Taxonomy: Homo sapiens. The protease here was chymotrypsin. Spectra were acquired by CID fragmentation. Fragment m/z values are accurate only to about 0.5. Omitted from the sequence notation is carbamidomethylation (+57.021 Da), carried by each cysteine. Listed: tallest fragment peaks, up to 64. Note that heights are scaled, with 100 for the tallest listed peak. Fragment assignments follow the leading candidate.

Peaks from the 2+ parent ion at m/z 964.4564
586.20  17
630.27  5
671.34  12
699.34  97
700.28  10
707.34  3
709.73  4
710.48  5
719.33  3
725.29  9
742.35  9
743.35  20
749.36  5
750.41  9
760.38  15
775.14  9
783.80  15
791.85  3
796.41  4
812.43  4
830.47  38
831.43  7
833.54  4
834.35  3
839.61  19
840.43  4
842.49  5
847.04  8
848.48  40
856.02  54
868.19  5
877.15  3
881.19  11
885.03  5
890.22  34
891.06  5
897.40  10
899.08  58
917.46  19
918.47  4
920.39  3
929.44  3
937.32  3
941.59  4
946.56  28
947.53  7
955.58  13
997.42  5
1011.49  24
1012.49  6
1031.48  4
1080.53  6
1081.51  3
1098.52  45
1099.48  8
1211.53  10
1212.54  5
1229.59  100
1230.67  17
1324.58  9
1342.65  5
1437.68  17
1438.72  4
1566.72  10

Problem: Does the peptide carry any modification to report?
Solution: Negative.

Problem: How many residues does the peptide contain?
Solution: Its length is 17 residues.

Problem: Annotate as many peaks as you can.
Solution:
* 830.47 = y7+
* 917.46 = y8+
* 1031.48 = y9+
* 1229.59 = y11+
* 1342.65 = y12+
* 856.02 = y15++
* 586.20 = b5+
* 699.34 = b6+
* 796.41 = b7+
* 897.40 = b8+
* 1011.49 = b9+
* 1098.52 = b10+
* 1324.58 = b12+
* 1437.68 = b13+
* 1566.72 = b14+
* 783.80 = b14++
* 848.48 = b15++
* 899.08 = b16++
* 812.43 = y7-H2O+
* 1211.53 = y11-H2O+
* 1080.53 = b10-H2O+
* 671.34 = a6+
* 955.58 = p-H2O++
* 700.28 = b6+ isotope
* 831.43 = y7+ isotope
* 918.47 = y8+ isotope
* 1012.49 = b9+ isotope
* 1099.48 = b10+ isotope
* 1230.67 = y11+ isotope
* 1438.72 = b13+ isotope

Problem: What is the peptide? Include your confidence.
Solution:
  GCPRDIPTNSPELEETL 99%

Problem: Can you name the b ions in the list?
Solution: b5, b6, b7, b8, b9, b10, b12, b13, b14, b15 and b16.

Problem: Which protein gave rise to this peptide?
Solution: Kininogen-1 (KNG1, P01042), residues 266 to 282.